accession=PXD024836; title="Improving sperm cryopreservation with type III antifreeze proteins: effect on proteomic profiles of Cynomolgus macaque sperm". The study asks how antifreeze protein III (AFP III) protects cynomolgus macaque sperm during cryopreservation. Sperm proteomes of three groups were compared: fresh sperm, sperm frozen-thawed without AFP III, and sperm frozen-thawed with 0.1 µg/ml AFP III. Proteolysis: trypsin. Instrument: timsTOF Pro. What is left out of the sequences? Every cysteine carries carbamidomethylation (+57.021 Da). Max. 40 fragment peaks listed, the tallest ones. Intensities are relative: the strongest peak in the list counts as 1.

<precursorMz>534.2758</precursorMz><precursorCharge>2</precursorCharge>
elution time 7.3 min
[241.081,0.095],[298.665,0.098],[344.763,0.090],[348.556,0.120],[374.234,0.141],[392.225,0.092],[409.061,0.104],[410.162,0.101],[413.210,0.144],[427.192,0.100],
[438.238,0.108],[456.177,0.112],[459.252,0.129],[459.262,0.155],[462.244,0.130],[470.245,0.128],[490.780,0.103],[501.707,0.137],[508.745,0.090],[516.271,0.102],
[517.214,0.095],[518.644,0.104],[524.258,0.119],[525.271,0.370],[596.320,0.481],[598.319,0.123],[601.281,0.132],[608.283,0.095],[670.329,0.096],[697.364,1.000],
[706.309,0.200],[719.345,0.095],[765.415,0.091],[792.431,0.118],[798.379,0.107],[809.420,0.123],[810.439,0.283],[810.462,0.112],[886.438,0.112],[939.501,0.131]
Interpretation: QEITHNVAR
Probability: 99%
Lower-ranked matches: none in contention
Modifications: none
Calculated mass: 1066.5520 Da
Share of listed intensity explained: 46%
Bonds covered: 5 of 8
Neutral mass: 1066.537 Da
Order not shown by the fragments: N6-R9
Fragment ions: 459.262 -> y4+, 596.320 -> y5+, 298.665 -> y5++, 697.364 -> y6+, 810.462 -> y7+, 939.501 -> y8+, 470.245 -> y8++, 792.431 -> y7-H2O+, 241.081 -> b2-NH3+, 706.309 -> b6-NH3+, 525.271 -> p-H2O++